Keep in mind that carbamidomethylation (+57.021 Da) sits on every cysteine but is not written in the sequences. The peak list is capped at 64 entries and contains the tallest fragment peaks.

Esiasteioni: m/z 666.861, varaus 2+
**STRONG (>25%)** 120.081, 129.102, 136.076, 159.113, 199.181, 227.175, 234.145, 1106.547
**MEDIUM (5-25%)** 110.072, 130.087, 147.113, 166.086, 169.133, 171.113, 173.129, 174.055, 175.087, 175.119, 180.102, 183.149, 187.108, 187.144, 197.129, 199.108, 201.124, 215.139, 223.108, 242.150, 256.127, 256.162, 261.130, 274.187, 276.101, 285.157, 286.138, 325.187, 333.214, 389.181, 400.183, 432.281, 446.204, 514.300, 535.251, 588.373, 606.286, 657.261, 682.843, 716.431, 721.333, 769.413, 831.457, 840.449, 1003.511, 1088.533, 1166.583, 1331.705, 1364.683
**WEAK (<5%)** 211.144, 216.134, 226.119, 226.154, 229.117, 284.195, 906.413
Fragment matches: 147.11 -> y1+ | 234.15 -> y2+ | 333.21 -> y3+ | 432.28 -> y4+ | 588.37 -> y6+ | 716.43 -> y8+ | 831.46 -> y9+ | 1106.55 -> y11+ | 227.18 -> b2+ | 284.20 -> b3+ | 129.10 -> y1-H2O+ | 130.09 -> y1-NH3+ | 216.13 -> y2-H2O+ | 1088.53 -> y11-H2O+ | 199.18 -> a2+ | 285.16 -> internal-GAGV | 389.18 -> internal-LGW[Dioxidation]
Peptide matches:
- ILGW[Dioxidation]DGAGVVVSK, strong, 90%
Molecular formula: C60H97N15O19
Calculated monoisotopic mass: 1331.7085 Da
Bond coverage: 9 of 12
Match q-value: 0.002
Stretches of unproven order: G6-A7, G8-V9

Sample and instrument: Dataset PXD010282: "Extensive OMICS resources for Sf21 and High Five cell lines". Organisms in this study: Spodoptera frugiperda and Trichoplusia ni. The proteins had been digested by trypsin. Where isotope peaks gave a fragment's charge, it was converted to its singly charged m/z.